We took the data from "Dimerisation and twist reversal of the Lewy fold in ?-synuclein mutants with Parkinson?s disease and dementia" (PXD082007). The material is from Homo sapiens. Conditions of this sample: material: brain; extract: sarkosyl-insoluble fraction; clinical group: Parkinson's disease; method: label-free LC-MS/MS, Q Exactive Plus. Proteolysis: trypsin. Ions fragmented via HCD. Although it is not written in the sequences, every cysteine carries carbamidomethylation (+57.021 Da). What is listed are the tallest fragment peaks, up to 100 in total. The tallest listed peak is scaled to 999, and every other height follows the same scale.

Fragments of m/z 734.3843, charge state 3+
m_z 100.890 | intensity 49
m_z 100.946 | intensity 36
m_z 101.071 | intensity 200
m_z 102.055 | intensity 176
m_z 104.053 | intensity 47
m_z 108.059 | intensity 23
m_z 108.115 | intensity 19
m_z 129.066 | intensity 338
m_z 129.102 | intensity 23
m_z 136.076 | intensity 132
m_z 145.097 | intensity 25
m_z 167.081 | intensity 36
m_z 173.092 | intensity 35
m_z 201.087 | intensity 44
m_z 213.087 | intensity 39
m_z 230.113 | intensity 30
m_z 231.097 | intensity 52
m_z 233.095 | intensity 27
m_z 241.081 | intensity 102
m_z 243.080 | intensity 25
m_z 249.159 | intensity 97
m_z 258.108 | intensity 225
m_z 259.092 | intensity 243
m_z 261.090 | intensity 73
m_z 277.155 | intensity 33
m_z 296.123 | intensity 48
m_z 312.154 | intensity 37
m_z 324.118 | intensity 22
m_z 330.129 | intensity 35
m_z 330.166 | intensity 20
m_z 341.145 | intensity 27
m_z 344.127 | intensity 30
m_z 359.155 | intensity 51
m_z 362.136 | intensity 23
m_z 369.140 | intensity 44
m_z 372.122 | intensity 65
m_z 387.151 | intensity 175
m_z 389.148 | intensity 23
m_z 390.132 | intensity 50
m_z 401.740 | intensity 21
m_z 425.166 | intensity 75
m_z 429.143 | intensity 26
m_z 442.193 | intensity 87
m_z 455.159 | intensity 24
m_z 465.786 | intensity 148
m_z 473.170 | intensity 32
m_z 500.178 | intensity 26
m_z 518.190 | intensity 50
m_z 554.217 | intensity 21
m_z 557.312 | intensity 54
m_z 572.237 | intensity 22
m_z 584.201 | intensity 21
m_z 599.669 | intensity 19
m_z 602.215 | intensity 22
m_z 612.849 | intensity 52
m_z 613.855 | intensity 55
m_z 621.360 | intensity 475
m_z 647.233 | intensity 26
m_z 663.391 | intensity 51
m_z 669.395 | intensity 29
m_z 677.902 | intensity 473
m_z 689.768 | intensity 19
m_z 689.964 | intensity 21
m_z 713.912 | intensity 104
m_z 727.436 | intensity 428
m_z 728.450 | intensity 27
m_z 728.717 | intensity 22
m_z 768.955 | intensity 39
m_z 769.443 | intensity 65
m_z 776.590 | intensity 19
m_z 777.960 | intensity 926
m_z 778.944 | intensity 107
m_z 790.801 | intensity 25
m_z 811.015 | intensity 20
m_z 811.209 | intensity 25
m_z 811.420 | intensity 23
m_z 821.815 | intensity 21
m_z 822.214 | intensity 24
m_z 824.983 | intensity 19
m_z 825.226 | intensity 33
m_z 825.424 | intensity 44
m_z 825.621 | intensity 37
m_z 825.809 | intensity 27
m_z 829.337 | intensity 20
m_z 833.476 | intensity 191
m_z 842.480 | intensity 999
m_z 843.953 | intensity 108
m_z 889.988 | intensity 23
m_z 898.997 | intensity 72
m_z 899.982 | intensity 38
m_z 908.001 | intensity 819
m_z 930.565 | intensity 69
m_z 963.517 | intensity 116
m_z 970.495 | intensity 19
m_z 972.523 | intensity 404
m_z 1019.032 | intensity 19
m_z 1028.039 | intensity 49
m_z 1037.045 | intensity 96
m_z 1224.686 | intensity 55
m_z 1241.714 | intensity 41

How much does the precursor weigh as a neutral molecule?
A neutral mass of 2200.131 Da follows from (m/z − 1.00728) × 3.

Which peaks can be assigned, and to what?
930.565: y8, 465.786: y8^2, 1241.714: y11 +PVD, 621.360: y11^2, 677.902: y12^2 +I, 727.436: y13^2 +V, 777.960: y14^2 +T, 842.480: y15^2 +E, 908.001: y16^2 +M, 972.523: y17^2 +E, 1037.045: y18^2 +E, 129.066: b2 +GA, 258.108: b3 +E, 387.151: b4 +E, 518.190: b5 +M, 647.233: b6 +E, 129.102: y1-H2O, 1224.686: y11-NH3, 612.849: y11-NH3^2, 669.395: y12-NH3^2, 768.955: y14-H2O^2, 769.443: y14-NH3^2, 833.476: y15-H2O^2, 898.997: y16-H2O^2, 963.517: y17-H2O^2, 369.140: b4-H2O, 500.178: b5-H2O, 829.337: b8-H2O, 101.071: a2, 230.113: a3, 359.155: a4, 173.092: int. AE-CO, 201.087: int. AE, 213.087: int. ET-H2O, 231.097: int. ET, 233.095: int. EM-CO, 241.081: int. EE-H2O, 243.080: int. EM-H2O, 259.092: int. EE, 261.090: int. EM, 312.154: int. PVD, 330.129: int. AEE, 330.166: int. ETV, 344.127: int. MET-H2O, 362.136: int. MET, 372.122: int. EEM-H2O, 390.132: int. EEM, 102.055: imm(E), 104.053: imm(M)

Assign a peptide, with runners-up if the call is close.
GAEEMETVIPVDVMRRAGIK (firm)

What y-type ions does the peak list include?
y8, y11, y12, y13, y14, y15, y16, y17 and y18.

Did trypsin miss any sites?
No cut occurred after R15 and R16, so the count is 2.

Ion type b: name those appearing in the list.
b2, b3, b4, b5 and b6.